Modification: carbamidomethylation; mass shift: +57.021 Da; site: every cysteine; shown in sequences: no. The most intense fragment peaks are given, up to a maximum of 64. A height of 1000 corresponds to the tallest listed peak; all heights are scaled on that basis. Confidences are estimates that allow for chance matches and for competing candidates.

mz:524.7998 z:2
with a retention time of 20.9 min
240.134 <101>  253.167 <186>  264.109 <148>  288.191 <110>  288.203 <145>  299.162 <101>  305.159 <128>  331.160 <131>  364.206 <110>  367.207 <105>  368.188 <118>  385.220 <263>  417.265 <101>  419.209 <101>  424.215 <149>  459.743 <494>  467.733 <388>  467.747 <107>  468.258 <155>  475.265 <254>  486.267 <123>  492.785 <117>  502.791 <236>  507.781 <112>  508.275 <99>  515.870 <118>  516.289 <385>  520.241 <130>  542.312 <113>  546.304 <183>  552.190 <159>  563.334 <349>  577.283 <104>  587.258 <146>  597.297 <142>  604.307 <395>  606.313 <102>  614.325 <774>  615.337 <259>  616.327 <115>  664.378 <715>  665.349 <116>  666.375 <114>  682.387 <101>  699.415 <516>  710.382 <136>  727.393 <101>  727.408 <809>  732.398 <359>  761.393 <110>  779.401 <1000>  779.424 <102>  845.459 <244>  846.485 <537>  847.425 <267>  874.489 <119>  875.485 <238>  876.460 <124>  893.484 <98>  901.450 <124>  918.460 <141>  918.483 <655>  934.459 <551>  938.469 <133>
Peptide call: IRDTQLFR, 0.99
Modified residues: none | Chemical formula: C46H77N15O13 | Calculated mass: 1047.5825 Da | Precursor mass error: +2.4 ppm | Order not fixed by the main ion series: none
Explained peaks:
240.134 <101>[?]  253.167 <186>[b2-NH3]  264.109 <148>[?]  288.191 <110>[?]  288.203 <145>[?]  299.162 <101>[?]  305.159 <128>[y2-NH3]  331.160 <131>[?]  364.206 <110>[b6²⁺]  367.207 <105>[b3-H2O]  368.188 <118>[b3-NH3]  385.220 <263>[b3]  417.265 <101>[?]  419.209 <101>[?]  424.215 <149>[?]  459.743 <494>[y7-NH3²⁺]  467.733 <388>[?]  467.747 <107>[?]  468.258 <155>[y7²⁺]  475.265 <254>[?]  486.267 <123>[b4]  492.785 <117>[?]  502.791 <236>[?]  507.781 <112>[?]  508.275 <99>[?]  515.870 <118>[?]  516.289 <385>[parent-NH3²⁺]  520.241 <130>[?]  542.312 <113>[?]  546.304 <183>[y4-NH3]  552.190 <159>[?]  563.334 <349>[y4]  577.283 <104>[?]  587.258 <146>[?]  597.297 <142>[b5-NH3]  604.307 <395>[?]  606.313 <102>[?]  614.325 <774>[b5]  615.337 <259>[?]  616.327 <115>[?]  664.378 <715>[y5]  665.349 <116>[?]  666.375 <114>[?]  682.387 <101>[?]  699.415 <516>[a6]  710.382 <136>[b6-NH3]  727.393 <101>[?]  727.408 <809>[b6]  732.398 <359>[?]  761.393 <110>[y6-H2O]  779.401 <1000>[y6]  779.424 <102>[?]  845.459 <244>[?]  846.485 <537>[a7]  847.425 <267>[?]  874.489 <119>[b7]  875.485 <238>[?]  876.460 <124>[?]  893.484 <98>[?]  901.450 <124>[?]  918.460 <141>[?]  918.483 <655>[y7-NH3]  934.459 <551>[?]  938.469 <133>[?]

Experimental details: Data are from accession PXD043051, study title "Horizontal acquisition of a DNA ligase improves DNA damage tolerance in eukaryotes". Organism(s): Adineta vaga. Sample details: material: whole animal soluble protein extract. Proteolysis: trypsin. The peptides were measured on timsTOF Pro.